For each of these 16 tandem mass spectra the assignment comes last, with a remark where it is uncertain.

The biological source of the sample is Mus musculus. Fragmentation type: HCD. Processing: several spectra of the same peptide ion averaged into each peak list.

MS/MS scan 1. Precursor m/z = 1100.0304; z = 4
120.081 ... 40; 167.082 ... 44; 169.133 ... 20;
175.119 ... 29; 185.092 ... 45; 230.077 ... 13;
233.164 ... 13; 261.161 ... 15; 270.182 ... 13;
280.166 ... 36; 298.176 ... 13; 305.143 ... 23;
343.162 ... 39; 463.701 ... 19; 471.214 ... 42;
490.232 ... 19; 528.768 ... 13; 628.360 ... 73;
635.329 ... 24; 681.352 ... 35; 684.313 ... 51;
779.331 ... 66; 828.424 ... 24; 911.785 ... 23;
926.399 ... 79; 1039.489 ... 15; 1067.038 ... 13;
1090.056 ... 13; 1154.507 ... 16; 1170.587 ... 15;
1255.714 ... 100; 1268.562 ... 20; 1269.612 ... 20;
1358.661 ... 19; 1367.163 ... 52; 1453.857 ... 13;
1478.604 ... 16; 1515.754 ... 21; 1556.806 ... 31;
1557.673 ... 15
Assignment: [+144.1021]-C[+57.0215]PS[+79.9663]PLFLDNVPSIPVEDDENQNNHSVPPK[+144.1021]EVLGTDR
Probability correct: 0.90
Other possibilities: none close
Formula: C181[13C]6H295N50[15N]2O66PS | Backbone bonds with an ion: 10 of 35 | Protein match: Interleukin-1 receptor-associated kinase 3 (Irak3, Q8K4B2)
Assigned peaks: immonium F = 120.081; internal PS-H2O = 167.082; y1 = 175.119; internal PS = 185.092; internal DN = 230.077; internal LF-CO = 233.164; internal LF = 261.161; internal VLG = 270.182; internal PSI-H2O = 280.166; internal PSI = 298.176; b1 = 305.143; internal LDN = 343.162; b3-H3PO4 = 471.214; internal FLDN = 490.232; y10 2+ = 628.360; b5-H3PO4 = 681.352; b5 = 779.331; b6-H3PO4 = 828.424; y23 3+ = 911.785; b6 = 926.399; b7 = 1039.489; b8 = 1154.507; b9-H3PO4 = 1170.587; y10 = 1255.714; b9 = 1268.562; y23-NH3 2+ = 1358.661; y23 2+ = 1367.163; y26 2+ = 1515.754; y27-NH3 2+ = 1556.806

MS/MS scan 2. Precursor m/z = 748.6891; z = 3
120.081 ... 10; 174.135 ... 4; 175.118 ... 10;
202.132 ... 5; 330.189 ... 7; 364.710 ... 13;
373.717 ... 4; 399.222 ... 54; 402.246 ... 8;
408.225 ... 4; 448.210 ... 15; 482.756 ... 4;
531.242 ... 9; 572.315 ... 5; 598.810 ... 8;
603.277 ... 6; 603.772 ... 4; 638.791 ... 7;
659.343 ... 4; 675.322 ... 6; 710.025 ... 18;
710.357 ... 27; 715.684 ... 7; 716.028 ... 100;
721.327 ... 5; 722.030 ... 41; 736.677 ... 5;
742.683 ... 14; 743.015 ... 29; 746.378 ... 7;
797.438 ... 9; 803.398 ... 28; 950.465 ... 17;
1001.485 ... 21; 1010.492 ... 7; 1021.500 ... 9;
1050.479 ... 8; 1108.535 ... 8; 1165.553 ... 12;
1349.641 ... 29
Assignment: [+144.1021]-GQLERS[+79.9663]PSGSAFGSQENLR
Probability correct: 0.99
Other possibilities: none close
Formula: C87[13C]3H147N29[15N]O35P | Backbone bonds with an ion: 14 of 18 | Protein match: Dedicator of cytokinesis protein 7 (Dock7, Q8R1A4)
Assigned peaks: immonium F = 120.081; a1 = 174.135; y1 = 175.118; b1 = 202.132; b2 = 330.189; b5 2+ = 364.710; b6-H3PO4 2+ = 399.222; y3 = 402.246; b6 2+ = 448.210; b8-H2O 2+ = 531.242; b4 = 572.315; b11-H3PO4 2+ = 598.810; b10-H2O 2+ = 603.277; b10-NH3 2+ = 603.772; b11-H2O 2+ = 638.791; y5 = 659.343; y13 2+ = 675.322; parent-H3PO4 3+ = 716.028; b12 2+ = 721.327; parent-H2O 3+ = 742.683; parent-NH3 3+ = 743.015; y6 = 746.378; b6-H3PO4 = 797.438; y7 = 803.398; y8 = 950.465; y9 = 1021.500; y10 = 1108.535; y11 = 1165.553; y13 = 1349.641

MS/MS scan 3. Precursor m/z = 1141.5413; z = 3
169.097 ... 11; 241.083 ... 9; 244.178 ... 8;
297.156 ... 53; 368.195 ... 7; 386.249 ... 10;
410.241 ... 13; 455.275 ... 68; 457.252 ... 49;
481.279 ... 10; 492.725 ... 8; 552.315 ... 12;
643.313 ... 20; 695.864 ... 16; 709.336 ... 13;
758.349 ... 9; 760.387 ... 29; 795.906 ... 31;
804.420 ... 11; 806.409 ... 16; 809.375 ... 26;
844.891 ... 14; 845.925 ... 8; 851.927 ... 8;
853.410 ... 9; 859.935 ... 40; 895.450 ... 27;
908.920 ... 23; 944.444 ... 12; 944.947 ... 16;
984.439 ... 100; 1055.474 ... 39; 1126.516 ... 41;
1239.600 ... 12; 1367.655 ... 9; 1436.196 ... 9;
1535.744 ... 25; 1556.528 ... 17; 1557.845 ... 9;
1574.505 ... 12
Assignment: [+144.1021]-VAAS[+79.9663]PRPGAEEQAEAQAPAQLAAPEDADAGGPR
Probability correct: 0.99
Other possibilities: none close
Formula: C137[13C]3H225N43[15N]O54P | Backbone bonds with an ion: 16 of 32 | Protein match: General transcription factor 3C polypeptide 1 (Gtf3c1, Q8K284)
Assigned peaks: internal AP = 169.097; b1 = 244.178; internal QAP = 297.156; internal AQAP = 368.195; b3 = 386.249; internal PAQL = 410.241; b4-H3PO4 = 455.275; y5 = 457.252; internal PAQLA = 481.279; y10 2+ = 492.725; internal PAQLAA = 552.315; y7 = 643.313; b13-H3PO4 2+ = 695.864; b12 2+ = 709.336; y8 = 758.349; b14-H3PO4 2+ = 760.387; b15-H3PO4 2+ = 795.906; b6 = 806.409; b14 2+ = 809.375; b15 2+ = 844.891; b16-H3PO4 2+ = 859.935; b17-H3PO4 2+ = 895.450; b16 2+ = 908.920; b17 2+ = 944.444; b17 2+ isotope = 944.947; y10 = 984.439; y11 = 1055.474; y12 = 1126.516; y13 = 1239.600; y14 = 1367.655; y16 = 1535.744

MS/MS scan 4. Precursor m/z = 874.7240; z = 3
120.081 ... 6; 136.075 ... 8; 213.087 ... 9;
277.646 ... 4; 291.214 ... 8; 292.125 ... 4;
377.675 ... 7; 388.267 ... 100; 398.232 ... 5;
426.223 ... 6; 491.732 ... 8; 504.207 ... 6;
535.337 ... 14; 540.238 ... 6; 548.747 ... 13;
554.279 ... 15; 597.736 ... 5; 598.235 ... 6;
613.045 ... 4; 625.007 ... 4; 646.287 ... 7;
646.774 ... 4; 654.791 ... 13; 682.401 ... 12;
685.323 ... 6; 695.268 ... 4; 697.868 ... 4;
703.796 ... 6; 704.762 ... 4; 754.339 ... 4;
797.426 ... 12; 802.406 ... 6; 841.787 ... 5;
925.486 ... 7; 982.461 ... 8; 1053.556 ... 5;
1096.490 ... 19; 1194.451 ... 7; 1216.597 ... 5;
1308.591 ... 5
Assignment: [+144.1021]-GSHQMS[+79.9663]LDNPDYQQDFFPK[+144.1021]
Probability correct: 0.99
Other possibilities: none close
Formula: C107[13C]6H165N28[15N]2O38PS | Backbone bonds with an ion: 12 of 18 | Protein match: Epidermal growth factor receptor (Egfr, Q01279)
Assigned peaks: immonium F = 120.081; immonium Y = 136.075; internal PD = 213.087; b4 2+ = 277.646; y1 = 291.214; internal YQ = 292.125; b6-H3PO4 2+ = 377.675; y2 = 388.267; a3 = 398.232; b3 = 426.223; b8-H3PO4 2+ = 491.732; internal PDYQ = 504.207; y3 = 535.337; b9-H3PO4 2+ = 548.747; b4 = 554.279; b9 2+ = 597.736; b9 2+ isotope = 598.235; b11-H3PO4 2+ = 654.791; y4 = 682.401; b5 = 685.323; b11-NH3 2+ = 695.268; b11 2+ = 703.796; b6-H3PO4 = 754.339; y5 = 797.426; y6 = 925.486; b8-H3PO4 = 982.461; y7 = 1053.556; b9-H3PO4 = 1096.490; b9 = 1194.451; y8 = 1216.597; b11-H3PO4 = 1308.591

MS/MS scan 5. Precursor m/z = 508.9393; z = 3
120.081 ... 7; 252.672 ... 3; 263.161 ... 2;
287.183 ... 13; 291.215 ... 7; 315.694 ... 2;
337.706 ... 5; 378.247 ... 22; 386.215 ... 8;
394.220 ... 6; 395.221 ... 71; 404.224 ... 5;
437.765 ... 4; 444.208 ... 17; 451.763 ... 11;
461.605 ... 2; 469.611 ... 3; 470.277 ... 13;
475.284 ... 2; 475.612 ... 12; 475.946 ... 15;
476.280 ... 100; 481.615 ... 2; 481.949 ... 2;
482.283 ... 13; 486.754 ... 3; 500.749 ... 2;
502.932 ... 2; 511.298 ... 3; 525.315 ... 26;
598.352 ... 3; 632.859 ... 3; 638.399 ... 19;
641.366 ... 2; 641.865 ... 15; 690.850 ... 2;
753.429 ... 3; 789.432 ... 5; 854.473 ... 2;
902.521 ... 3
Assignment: [+144.1021]-SK[+144.1021]S[+79.9663]TDIFSK[+144.1021]
Probability correct: 0.90
Other possibilities: [+144.1021]-S[+79.9663]K[+144.1021]STDIFSK[+144.1021] (0.05)
Formula: C56[13C]9H110N14[15N]3O22P | Backbone bonds with an ion: 7 of 8 | Protein match: Protein NEDD1 (Nedd1, P33215)
Assigned peaks under the best match: immonium F = 120.081; b2 2+ = 252.672; y3 2+ = 263.161; b3-H3PO4 2+ = 287.183; y1 = 291.215; b4-H3PO4 2+ = 337.706; y2 = 378.247; b5-H3PO4 2+ = 395.221; b5 2+ = 444.208; b6-H3PO4 2+ = 451.763; parent-H3PO4 3+ = 476.280; b6 2+ = 500.749; parent-H2O 3+ = 502.932; y3 = 525.315; y8-H3PO4 2+ = 598.352; y4 = 638.399; y5 = 753.429; b5-H3PO4 = 789.432; y6 = 854.473; b6-H3PO4 = 902.521

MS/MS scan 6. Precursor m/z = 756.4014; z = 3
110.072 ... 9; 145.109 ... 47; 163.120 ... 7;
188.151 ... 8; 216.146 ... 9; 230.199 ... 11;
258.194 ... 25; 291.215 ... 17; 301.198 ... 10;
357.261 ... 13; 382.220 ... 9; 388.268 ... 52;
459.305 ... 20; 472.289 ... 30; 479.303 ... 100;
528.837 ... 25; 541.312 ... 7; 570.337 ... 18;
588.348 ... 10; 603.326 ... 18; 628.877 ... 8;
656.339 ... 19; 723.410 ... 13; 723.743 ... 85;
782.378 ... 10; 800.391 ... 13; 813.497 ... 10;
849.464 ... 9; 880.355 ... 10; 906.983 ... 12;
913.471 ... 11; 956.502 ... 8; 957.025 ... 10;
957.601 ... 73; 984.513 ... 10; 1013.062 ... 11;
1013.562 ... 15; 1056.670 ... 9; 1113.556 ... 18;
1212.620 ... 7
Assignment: [+144.1021]-LVDS[+79.9663]DGSLAEVPK[+144.1021]EAPK[+144.1021]
Probability correct: 0.90
Other possibilities: [+144.1021]-LVDSDGS[+79.9663]LAEVPK[+144.1021]EAPK[+144.1021] (0.05)
Formula: C88[13C]9H164N22[15N]3O34P | Backbone bonds with an ion: 10 of 16 | Protein match: Metalloreductase STEAP3 (Steap3, Q8CI59)
Assigned peaks under the best match: tag ion = 145.109; a1 = 230.199; b1 = 258.194; y1 = 291.215; b2 = 357.261; y2 = 388.268; y3 = 459.305; b3 = 472.289; y6 2+ = 479.303; y7 2+ = 528.837; b4-H3PO4 = 541.312; y4-H2O = 570.337; y4 = 588.348; y9 2+ = 628.877; b5-H3PO4 = 656.339; parent-H3PO4 3+ = 723.743; b7-H3PO4 = 800.391; y14-H3PO4 2+ = 849.464; b7-H2O = 880.355; y15-H3PO4 2+ = 906.983; b8-H3PO4 = 913.471; y6 = 957.601; b9-H3PO4 = 984.513; y7 = 1056.670; b10-H3PO4 = 1113.556; b11-H3PO4 = 1212.620

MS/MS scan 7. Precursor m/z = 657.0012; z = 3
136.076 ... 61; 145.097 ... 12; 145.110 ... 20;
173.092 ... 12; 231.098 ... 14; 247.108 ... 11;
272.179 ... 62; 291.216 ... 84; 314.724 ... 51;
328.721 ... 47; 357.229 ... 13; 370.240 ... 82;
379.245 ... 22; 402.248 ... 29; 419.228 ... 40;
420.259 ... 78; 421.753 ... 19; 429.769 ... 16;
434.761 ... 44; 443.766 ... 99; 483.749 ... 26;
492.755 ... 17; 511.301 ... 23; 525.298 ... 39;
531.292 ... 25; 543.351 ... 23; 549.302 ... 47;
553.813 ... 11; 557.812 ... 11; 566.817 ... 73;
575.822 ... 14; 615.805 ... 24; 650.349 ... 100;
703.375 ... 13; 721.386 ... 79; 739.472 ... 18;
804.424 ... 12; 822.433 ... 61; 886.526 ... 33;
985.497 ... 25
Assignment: [+144.1021]-K[+144.1021]GS[+79.9663]ITEYTATEEK[+144.1021]
Probability correct: 0.99
Other possibilities: none close
Formula: C74[13C]9H138N18[15N]3O31P | Backbone bonds with an ion: 7 of 12 | Protein match: BCL2/adenovirus E1B 19 kDa protein-interacting protein 2 (Bnip2, O54940)
Assigned peaks: immonium Y = 136.076; internal TA-CO = 145.097; tag ion = 145.110; internal TA = 173.092; internal TE = 231.098; b3-H3PO4 2+ = 272.179; y1 = 291.216; b4-H3PO4 2+ = 328.721; b5-H3PO4 2+ = 379.245; y2-H2O = 402.248; b5-H2O 2+ = 419.228; y2 = 420.259; b6-H3PO4 2+ = 443.766; b6-H2O 2+ = 483.749; b6 2+ = 492.755; b7-H3PO4 2+ = 525.298; y3-H2O = 531.292; b3-H3PO4 = 543.351; y3 = 549.302; b8-H3PO4 2+ = 575.822; b8-H2O 2+ = 615.805; y4 = 650.349; y5-H2O = 703.375; y5 = 721.386; y6-H2O = 804.424; y6 = 822.433; b6-H3PO4 = 886.526; y7 = 985.497

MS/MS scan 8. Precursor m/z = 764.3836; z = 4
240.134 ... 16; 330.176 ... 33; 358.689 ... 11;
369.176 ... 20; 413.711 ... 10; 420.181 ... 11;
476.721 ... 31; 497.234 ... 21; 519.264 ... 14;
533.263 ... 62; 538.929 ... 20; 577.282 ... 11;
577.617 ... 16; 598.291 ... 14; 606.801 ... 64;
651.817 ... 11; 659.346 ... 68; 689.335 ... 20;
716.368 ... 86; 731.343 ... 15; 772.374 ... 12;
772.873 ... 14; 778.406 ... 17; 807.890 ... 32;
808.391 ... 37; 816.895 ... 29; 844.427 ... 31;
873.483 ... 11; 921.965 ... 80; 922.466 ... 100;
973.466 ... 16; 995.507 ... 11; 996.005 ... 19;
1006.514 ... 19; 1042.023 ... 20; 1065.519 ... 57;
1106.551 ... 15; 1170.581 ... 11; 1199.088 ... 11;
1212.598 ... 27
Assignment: [+144.1021]-RQS[+79.9663]AGDLLPSAGPSAPLPAAEQGPGGTTAR
Probability correct: 0.90
Other possibilities: none close
Formula: C123[13C]3H209N39[15N]O46P | Backbone bonds with an ion: 10 of 29 | Protein match: TBC1 domain family member 12 (Tbc1d12, Q6A039)
Assigned peaks: internal PAA = 240.134; y7 2+ = 330.176; y8 2+ = 358.689; internal PAAE = 369.176; y9-H2O 2+ = 413.711; b6 2+ = 420.181; b7 2+ = 476.721; internal PAAEQ = 497.234; b8 2+ = 533.263; y13-NH3 2+ = 598.291; y13 2+ = 606.801; b11-H2O 2+ = 651.817; y7 = 659.346; b12 2+ = 689.335; y8 = 716.368; b14-H2O 2+ = 772.374; b14-H2O 2+ isotope = 772.873; b15-H2O 2+ = 807.890; b15-H2O 2+ isotope = 808.391; b15 2+ = 816.895; y9 = 844.427; b17 2+ = 921.965; b17 2+ isotope = 922.466; y10 = 973.466; y22 2+ = 995.507; y22 2+ isotope = 996.005; b8 = 1065.519; y13 = 1212.598

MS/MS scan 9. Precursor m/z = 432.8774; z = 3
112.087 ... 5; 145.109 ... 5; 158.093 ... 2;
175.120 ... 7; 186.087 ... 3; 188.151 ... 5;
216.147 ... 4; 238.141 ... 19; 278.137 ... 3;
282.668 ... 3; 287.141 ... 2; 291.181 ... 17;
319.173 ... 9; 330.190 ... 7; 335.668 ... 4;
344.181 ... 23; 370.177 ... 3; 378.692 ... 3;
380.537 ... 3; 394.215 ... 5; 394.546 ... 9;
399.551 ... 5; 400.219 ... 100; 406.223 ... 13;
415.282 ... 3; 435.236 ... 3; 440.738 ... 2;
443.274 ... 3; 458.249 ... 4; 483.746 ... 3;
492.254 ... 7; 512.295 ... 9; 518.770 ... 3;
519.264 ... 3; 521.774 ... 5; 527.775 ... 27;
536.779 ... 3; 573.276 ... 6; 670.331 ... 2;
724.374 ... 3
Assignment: [+144.1021]-ANLS[+79.9663]PDRGSR
Probability correct: 0.99
Other possibilities: none close
Formula: C46[13C]3H86N18[15N]O20P | Backbone bonds with an ion: 7 of 9 | Protein match: Zinc finger CCCH domain-containing protein 18 (Zc3h18, Q0P678)
Assigned peaks: immonium R-NH3 = 112.087; tag ion = 145.109; y1-NH3 = 158.093; y1 = 175.120; a1 = 188.151; b1 = 216.147; y4 2+ = 238.141; y5-NH3 2+ = 287.141; y3 = 319.173; b2 = 330.190; y6-NH3 2+ = 335.668; y6 2+ = 344.181; y7-H3PO4 2+ = 378.692; parent-H3PO4 3+ = 400.219; a3 = 415.282; y8-H3PO4 2+ = 435.236; b7-H3PO4 2+ = 440.738; b3 = 443.274; y4-NH3 = 458.249; y9-H3PO4 2+ = 492.254; b4-H3PO4 = 512.295; y5-NH3 = 573.276; y6-NH3 = 670.331; b6-H3PO4 = 724.374

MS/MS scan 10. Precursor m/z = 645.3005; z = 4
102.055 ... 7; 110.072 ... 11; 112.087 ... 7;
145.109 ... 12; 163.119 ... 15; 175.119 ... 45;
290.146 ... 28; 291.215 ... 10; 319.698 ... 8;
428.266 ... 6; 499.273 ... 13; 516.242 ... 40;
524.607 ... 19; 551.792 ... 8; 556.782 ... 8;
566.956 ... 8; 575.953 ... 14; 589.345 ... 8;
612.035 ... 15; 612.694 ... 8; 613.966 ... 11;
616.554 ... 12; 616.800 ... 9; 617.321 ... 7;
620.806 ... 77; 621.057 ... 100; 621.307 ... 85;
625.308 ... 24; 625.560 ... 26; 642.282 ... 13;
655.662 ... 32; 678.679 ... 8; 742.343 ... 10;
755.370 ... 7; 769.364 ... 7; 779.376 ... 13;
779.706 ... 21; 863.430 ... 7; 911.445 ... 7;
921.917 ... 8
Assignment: [+144.1021]-SLHRPFDDREAQELGS[+79.9663]PEDR
Probability correct: 0.90
Other possibilities: none close
Formula: C102[13C]3H165N33[15N]O40P | Backbone bonds with an ion: 7 of 19 | Protein match: Rho guanine nucleotide exchange factor 2 (Arhgef2, Q60875)
Assigned peaks: immonium E = 102.055; immonium H = 110.072; immonium R-NH3 = 112.087; tag ion = 145.109; y1 = 175.119; y2 = 290.146; b4 2+ = 319.698; b7 2+ = 499.273; y4 = 516.242; b8 2+ = 556.782; b13 3+ = 575.953; parent-H3PO4 4+ = 620.806; parent-H3PO4 4+ isotope = 621.057; parent-H3PO4 4+ 2nd isotope = 621.307; y6-H3PO4 = 642.282; y13-H3PO4 2+ = 742.343; y7-H3PO4 = 755.370; b13 2+ = 863.430; b14-NH3 2+ = 911.445; y16-H3PO4 2+ = 921.917

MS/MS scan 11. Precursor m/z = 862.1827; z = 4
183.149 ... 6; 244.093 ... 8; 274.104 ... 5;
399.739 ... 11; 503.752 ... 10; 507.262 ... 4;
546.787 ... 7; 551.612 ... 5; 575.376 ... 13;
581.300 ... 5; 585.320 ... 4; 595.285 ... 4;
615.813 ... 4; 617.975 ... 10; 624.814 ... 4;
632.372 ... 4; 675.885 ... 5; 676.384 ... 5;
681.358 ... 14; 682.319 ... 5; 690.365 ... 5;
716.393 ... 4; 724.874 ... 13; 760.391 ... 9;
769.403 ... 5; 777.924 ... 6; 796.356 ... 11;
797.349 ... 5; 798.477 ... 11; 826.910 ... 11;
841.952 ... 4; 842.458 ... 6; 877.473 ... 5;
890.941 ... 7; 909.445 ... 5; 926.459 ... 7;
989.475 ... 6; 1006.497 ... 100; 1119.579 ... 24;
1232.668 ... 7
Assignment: [+144.1021]-SK[+144.1021]APGS[+79.9663]PVSSLSADQASSSTLLPLNSGEFSR
Probability correct: 0.95
Other possibilities: none close
Formula: C138[13C]6H238N39[15N]2O54P | Backbone bonds with an ion: 14 of 30 | Protein match: Tether containing UBX domain for GLUT4 (Aspscr1, Q8VBT9)
Assigned peaks: internal DQ = 244.093; internal SAD = 274.104; b6-H3PO4 2+ = 399.739; y9 2+ = 503.752; b8 2+ = 546.787; b3 = 575.376; b9-H2O 2+ = 581.300; y5 = 595.285; b10-H2O 2+ = 624.814; b11-H2O 2+ = 681.358; y6 = 682.319; b11 2+ = 690.365; b12-H2O 2+ = 724.874; b13-H2O 2+ = 760.391; b13 2+ = 769.403; b14-H3PO4 2+ = 777.924; y7 = 796.356; y7 isotope = 797.349; b6-H3PO4 = 798.477; b14 2+ = 826.910; b15-H3PO4 2+ = 841.952; b15-H3PO4 2+ isotope = 842.458; b16-H3PO4 2+ = 877.473; b15 2+ = 890.941; y8 = 909.445; b16 2+ = 926.459; y9-NH3 = 989.475; y9 = 1006.497; y10 = 1119.579; y11 = 1232.668

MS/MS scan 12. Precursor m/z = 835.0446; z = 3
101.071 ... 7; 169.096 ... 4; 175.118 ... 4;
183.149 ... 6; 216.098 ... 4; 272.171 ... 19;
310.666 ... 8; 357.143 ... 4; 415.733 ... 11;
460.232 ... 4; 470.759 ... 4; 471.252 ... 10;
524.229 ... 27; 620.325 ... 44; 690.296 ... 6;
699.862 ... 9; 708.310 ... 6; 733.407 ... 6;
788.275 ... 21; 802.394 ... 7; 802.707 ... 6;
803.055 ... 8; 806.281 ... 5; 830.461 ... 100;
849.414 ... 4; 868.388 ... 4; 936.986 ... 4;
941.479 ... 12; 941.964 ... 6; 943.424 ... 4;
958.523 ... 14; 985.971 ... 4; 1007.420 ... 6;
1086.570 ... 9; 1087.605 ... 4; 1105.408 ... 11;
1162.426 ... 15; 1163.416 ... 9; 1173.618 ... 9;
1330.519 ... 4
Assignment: [+144.1021]-M[+15.9949]YS[+79.9663]PSPSDGPASQQPLPNHPR
Probability correct: 0.95
Other possibilities: none close
Formula: C101[13C]3H160N30[15N]O37PS | Backbone bonds with an ion: 12 of 20 | Protein match: Protein transport protein Sec16A (Sec16a, E9QAT4)
Assigned peaks: immonium Q = 101.071; internal PA = 169.096; y1 = 175.118; internal SQ = 216.098; y2 = 272.171; y5 2+ = 310.666; internal PSDG = 357.143; y7 2+ = 415.733; y8-NH3 2+ = 471.252; b3-H3PO4 = 524.229; y5 = 620.325; y13 2+ = 699.862; b5-H3PO4 = 708.310; y6 = 733.407; b5-H2O = 788.275; parent-H3PO4 3+ = 802.394; b5 = 806.281; y7 = 830.461; y16 2+ = 849.414; y18 2+ = 941.479; y18 2+ isotope = 941.964; y8 = 958.523; b8-H3PO4 = 1007.420; y9 = 1086.570; b8 = 1105.408; b9 = 1162.426; b9 isotope = 1163.416; y10 = 1173.618; b11 = 1330.519

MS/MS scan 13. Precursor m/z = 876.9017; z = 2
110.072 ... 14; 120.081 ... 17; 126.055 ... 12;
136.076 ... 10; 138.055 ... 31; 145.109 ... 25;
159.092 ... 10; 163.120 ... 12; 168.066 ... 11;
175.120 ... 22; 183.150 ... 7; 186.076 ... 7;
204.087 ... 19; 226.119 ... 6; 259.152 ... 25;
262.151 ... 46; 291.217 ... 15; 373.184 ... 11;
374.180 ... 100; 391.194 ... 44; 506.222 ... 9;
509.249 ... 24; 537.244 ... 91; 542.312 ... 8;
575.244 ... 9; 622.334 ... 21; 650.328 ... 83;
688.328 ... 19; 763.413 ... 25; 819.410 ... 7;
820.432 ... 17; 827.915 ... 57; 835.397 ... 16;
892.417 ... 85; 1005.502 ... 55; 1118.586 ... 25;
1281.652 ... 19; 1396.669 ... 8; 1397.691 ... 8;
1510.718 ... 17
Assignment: [+144.1021]-NDYLLGFLS[+79.9663]DESR
Probability correct: 0.99
Other possibilities: none close
Formula: C71[13C]3H114N18[15N]O28P | Backbone bonds with an ion: 10 of 12 | Protein match: Secreted phosphoprotein 24 (Spp2, Q8K1I3)
Assigned peaks: immonium F = 120.081; immonium Y = 136.076; tag ion = 145.109; y1 = 175.120; b1 = 259.152; y2 = 262.151; y3-H2O = 373.184; b2 = 374.180; y3 = 391.194; y4 = 506.222; a3 = 509.249; b3 = 537.244; y5-H3PO4 = 575.244; a4 = 622.334; b4 = 650.328; y6-H3PO4 = 688.328; b5 = 763.413; b6 = 820.432; parent-H3PO4 2+ = 827.915; y7-H3PO4 = 835.397; y8-H3PO4 = 892.417; y9-H3PO4 = 1005.502; y10-H3PO4 = 1118.586; y11-H3PO4 = 1281.652; y12-H3PO4 = 1396.669; y12-H3PO4 isotope = 1397.691

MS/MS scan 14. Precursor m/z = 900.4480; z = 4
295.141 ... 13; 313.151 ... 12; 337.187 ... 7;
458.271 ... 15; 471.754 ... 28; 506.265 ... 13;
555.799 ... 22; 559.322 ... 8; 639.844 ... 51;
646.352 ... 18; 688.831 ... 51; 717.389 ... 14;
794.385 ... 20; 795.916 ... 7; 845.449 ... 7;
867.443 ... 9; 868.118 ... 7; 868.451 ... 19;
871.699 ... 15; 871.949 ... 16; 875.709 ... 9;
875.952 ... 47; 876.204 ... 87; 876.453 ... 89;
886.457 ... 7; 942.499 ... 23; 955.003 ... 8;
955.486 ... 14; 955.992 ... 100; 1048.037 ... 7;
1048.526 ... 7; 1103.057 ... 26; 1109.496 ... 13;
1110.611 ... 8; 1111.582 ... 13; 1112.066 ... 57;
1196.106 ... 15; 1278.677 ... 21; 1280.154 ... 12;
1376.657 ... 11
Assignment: [+144.1021]-LHDDEAMETEK[+144.1021]PLLPSQPAVS[+79.9663]PQASTPVSR
Probability correct: 0.90
Other possibilities: none close
Formula: C146[13C]6H249N40[15N]2O54PS | Backbone bonds with an ion: 12 of 29 | Protein match: TP53-binding protein 1 (Tp53bp1, P70399)
Assigned peaks: internal PSQ-H2O = 295.141; internal PSQ = 313.151; y4 = 458.271; y9 2+ = 471.754; y10-H3PO4 2+ = 506.265; y11-H3PO4 2+ = 555.799; y5 = 559.322; y13-H3PO4 2+ = 639.844; y6 = 646.352; y13 2+ = 688.831; y7 = 717.389; b11 2+ = 794.385; y16-H3PO4 2+ = 795.916; y8 = 845.449; parent-H3PO4 4+ = 875.952; parent-H3PO4 4+ isotope = 876.204; parent-H3PO4 4+ 2nd isotope = 876.453; y9 = 942.499; b14 2+ = 955.992; b16 2+ = 1048.037; b16 2+ isotope = 1048.526; b17-H2O 2+ = 1103.057; y10 = 1109.496; b17 2+ = 1112.066; b19 2+ = 1196.106; y13-H3PO4 = 1278.677; b21-H3PO4 2+ = 1280.154; y13 = 1376.657

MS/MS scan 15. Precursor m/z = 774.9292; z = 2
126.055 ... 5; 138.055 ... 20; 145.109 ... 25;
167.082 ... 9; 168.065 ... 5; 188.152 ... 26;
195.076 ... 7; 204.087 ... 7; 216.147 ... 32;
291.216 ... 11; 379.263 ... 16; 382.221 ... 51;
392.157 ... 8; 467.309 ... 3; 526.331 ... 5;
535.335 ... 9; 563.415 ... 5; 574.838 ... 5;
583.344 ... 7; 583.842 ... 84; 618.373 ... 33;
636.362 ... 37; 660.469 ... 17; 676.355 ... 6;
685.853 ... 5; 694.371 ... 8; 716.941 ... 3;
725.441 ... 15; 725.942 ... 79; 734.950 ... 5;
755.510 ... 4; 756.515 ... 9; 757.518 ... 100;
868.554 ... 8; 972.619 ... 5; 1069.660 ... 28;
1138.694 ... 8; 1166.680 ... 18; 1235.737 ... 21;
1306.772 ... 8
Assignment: [+144.1021]-APS[+79.9663]PSQPPK[+144.1021]K[+144.1021]
Probability correct: 0.99
Other possibilities: none close
Formula: C58[13C]9H114N16[15N]3O20P | Backbone bonds with an ion: 7 of 9 | Protein match: Sister chromatid cohesion protein PDS5 homolog B (Pds5b, Q4VA53)
Assigned peaks: tag ion = 145.109; a1 = 188.152; b1 = 216.147; y1 = 291.216; b3-H3PO4 = 382.221; internal PPK[+144.1021] = 467.309; y7-H2O 2+ = 526.331; y7 2+ = 535.335; y2 = 563.415; y9-H3PO4 2+ = 618.373; y3 = 660.469; b6-H3PO4 = 694.371; parent-H3PO4 2+ = 725.942; y4 = 757.518; y5-NH3 = 868.554; y6 = 972.619; y7 = 1069.660; y8-H3PO4 = 1138.694; y9-H3PO4 = 1235.737

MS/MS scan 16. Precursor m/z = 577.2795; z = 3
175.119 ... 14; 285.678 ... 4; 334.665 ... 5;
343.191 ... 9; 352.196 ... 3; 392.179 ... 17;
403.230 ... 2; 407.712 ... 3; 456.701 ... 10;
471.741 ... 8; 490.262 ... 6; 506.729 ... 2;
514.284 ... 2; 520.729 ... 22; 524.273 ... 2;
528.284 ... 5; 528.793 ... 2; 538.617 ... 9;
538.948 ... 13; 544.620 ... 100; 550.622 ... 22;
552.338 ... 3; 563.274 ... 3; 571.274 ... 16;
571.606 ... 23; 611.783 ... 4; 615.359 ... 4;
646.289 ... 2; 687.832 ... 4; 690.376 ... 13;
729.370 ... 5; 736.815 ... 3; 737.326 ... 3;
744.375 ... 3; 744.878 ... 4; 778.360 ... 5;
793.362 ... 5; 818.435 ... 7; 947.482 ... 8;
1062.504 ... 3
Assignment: [+144.1021]-LSRS[+79.9663]DEQLSSLDR
Probability correct: 0.55
Other possibilities: [+144.1021]-LS[+79.9663]RSDEQLSSLDR (0.40)
Assigned peaks under the best match: y1 = 175.119; b4-H3PO4 2+ = 285.678; b4 2+ = 334.665; b5-H3PO4 2+ = 343.191; b5 2+ = 392.179; y3 = 403.230; b6-H3PO4 2+ = 407.712; b6 2+ = 456.701; b7-H3PO4 2+ = 471.741; y4 = 490.262; b7 2+ = 520.729; b8-H3PO4 2+ = 528.284; b8-H3PO4 2+ isotope = 528.793; parent-H3PO4 3+ = 544.620; parent-H2O 3+ = 571.274; parent-NH3 3+ = 571.606; b9-H2O 2+ = 611.783; y12-H3PO4 2+ = 687.832; y6 = 690.376; b12-H3PO4 2+ = 729.370; y12 2+ = 736.815; y12 2+ isotope = 737.326; b12 2+ = 778.360; y7 = 818.435; y8 = 947.482; y9 = 1062.504